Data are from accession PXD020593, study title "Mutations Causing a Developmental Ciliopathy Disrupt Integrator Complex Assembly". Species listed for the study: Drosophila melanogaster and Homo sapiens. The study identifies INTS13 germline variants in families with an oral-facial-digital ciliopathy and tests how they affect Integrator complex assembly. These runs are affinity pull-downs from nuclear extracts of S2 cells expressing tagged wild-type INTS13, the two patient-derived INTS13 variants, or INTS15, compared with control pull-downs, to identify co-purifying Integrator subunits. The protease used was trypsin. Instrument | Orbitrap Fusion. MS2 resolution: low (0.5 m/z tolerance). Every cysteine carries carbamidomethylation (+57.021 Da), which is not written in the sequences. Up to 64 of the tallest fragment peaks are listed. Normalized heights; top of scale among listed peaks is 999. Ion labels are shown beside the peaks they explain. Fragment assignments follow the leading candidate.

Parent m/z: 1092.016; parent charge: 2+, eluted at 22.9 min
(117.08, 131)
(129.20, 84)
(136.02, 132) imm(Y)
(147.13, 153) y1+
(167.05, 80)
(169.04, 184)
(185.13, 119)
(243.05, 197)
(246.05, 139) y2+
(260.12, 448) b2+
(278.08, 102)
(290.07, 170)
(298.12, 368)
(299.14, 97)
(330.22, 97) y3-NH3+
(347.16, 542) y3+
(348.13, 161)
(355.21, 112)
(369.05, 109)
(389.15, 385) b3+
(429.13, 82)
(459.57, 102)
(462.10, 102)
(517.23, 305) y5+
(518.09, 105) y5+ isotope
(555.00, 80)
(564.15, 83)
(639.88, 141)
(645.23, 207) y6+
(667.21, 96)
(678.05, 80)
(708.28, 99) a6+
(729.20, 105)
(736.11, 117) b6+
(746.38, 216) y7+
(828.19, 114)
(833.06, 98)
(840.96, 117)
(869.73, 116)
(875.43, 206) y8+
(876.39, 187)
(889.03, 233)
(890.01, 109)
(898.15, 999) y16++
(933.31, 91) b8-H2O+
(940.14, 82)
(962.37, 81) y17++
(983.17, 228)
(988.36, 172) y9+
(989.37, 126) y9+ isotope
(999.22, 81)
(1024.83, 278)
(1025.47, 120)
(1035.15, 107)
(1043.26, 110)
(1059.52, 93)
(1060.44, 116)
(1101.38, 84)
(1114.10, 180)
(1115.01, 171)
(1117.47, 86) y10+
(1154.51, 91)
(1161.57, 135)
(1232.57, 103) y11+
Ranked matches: {"VCEPSYNTDELETQGITVK": "99%"}
PTMs: only the fixed ones
Calculated mass: 2182.0100 Da
Explained intensity: 46%
Backbone bonds with an ion: 13 of 18
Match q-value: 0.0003
From protein: PRL-1 phosphatase (PRL-1, O61722)
Residues: 53-71
Protein's organism: Drosophila melanogaster
Precursor neutral mass: 2182.017 Da